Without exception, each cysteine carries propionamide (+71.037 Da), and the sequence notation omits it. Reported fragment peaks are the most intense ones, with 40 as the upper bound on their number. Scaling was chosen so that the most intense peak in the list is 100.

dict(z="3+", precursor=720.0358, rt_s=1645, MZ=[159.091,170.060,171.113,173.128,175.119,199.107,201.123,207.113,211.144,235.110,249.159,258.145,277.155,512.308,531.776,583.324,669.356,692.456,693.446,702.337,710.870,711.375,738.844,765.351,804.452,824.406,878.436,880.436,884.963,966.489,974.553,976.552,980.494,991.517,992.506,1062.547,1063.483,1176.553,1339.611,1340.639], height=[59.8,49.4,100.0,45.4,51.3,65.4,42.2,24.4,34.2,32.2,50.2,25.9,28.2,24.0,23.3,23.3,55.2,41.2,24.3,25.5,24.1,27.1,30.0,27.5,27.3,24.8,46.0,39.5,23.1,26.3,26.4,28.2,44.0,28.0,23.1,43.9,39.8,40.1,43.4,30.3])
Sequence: TPTVIAVHYLDQTEQWEK, 90%
Calculated monoisotopic mass: 2157.0742 Da
Precursor mass error: +5.2 ppm
Explained intensity: 34%
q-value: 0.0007
Source protein: Complement C3 (C3, P01027)
Residues whose order the peaks leave open: T1-P2, T3-V4, A6-V7, L10-K18
Matched peaks:
- y9, 1176.553
- y10, 1339.611
- y11^2, 738.844
- y14^2, 880.436
- y16^2, 980.494
- b2, 199.107
- b5, 512.308
- y2-H2O, 258.145
- b13-H2O^2, 711.375
- a2, 171.113
- W immonium, 159.091

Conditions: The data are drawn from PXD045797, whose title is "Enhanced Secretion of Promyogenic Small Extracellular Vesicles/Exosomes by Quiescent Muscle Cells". Organism(s): Mus musculus. The sample: strain: C2C12A2 myoblast subclone; material: small extracellular vesicles (exosomes) from culture supernatant; extract: ultracentrifugation exosome pellet, SDS-PAGE in-gel trypsin digest. Cleavage enzyme: trypsin. The peptide ions were fragmented by HCD; the mass spectrometer was Orbitrap Exploris 240.